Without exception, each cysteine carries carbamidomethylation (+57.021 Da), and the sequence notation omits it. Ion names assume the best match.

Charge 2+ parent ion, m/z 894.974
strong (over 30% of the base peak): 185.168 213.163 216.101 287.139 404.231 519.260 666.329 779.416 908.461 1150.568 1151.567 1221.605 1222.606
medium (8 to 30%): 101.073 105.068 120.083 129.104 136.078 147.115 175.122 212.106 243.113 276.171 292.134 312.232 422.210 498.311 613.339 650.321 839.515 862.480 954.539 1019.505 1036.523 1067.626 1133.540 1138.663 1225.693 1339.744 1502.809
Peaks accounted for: 147.115 y1 +K, 498.311 y4 +HTI, 613.339 y5 +D, 839.515 y7 +LL, 954.539 y8 +D, 1067.626 y9 +L, 1138.663 y10 +A, 1225.693 y11 +S, 1339.744 y12 +N, 1502.809 y13 +Y, 216.101 b2 +SQ, 287.139 b3 +A, 129.104 y1-H2O, 101.073 immonium Q, 136.078 immonium Y
Proposed peptide: SQAYNSALDLLDHTIK (0.99)
Modified residues: none; Molecular formula: C78H125N21O27; Backbone bonds with an ion: 11 of 15; Order not shown by the fragments: S1-Q2, H13-I15

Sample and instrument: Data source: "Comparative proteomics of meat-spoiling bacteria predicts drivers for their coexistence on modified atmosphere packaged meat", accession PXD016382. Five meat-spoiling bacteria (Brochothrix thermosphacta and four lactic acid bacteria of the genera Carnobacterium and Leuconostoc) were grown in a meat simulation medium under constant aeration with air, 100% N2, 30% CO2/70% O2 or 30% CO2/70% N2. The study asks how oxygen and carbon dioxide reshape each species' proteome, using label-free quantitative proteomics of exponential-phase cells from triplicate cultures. Recorded for this sample: material: bacterial cells; medium: meat simulation medium; time: exponential growth phase. Proteins were cut into peptides with trypsin. Instrument: Q Exactive HF-X (fragmentation by HCD).